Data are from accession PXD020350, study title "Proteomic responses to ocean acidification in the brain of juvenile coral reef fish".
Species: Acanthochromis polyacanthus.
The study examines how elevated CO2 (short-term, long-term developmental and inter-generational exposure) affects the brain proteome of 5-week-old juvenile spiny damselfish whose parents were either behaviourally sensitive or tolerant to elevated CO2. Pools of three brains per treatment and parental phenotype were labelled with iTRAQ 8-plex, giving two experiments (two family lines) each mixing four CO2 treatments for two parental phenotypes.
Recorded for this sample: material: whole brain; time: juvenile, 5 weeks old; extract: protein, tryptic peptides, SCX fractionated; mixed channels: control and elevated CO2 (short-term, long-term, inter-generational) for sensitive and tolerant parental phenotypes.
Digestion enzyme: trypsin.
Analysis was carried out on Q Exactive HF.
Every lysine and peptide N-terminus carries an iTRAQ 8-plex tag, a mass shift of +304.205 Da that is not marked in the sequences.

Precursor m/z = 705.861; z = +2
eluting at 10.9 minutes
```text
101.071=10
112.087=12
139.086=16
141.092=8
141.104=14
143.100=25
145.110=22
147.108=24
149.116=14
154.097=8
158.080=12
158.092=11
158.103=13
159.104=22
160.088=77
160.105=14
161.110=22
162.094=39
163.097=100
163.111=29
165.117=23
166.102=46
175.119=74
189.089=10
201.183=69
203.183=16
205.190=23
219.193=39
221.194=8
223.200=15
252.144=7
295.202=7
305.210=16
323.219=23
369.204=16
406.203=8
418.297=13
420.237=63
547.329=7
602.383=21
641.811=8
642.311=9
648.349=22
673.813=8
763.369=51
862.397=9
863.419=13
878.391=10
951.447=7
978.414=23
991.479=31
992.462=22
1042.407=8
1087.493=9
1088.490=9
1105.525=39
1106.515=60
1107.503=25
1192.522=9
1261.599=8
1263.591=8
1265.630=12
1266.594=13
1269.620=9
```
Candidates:
  DLDGSAANSTR (probable)
PTMs: only the fixed ones | Intensity explained: 20% | Bond coverage: 4 of 10 | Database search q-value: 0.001 | Neutral mass: 1409.707 Da | Order not fixed by the main ion series: G4-T10
Matched peaks: 175.119 -> y1 +R, 763.369 -> y8, 878.391 -> y9 +D, 991.479 -> y10 +L, 420.237 -> b1 +D, 648.349 -> b3 +LD, 158.092 -> y1-NH3, 112.087 -> immonium R-NH3, 305.210 -> intact tag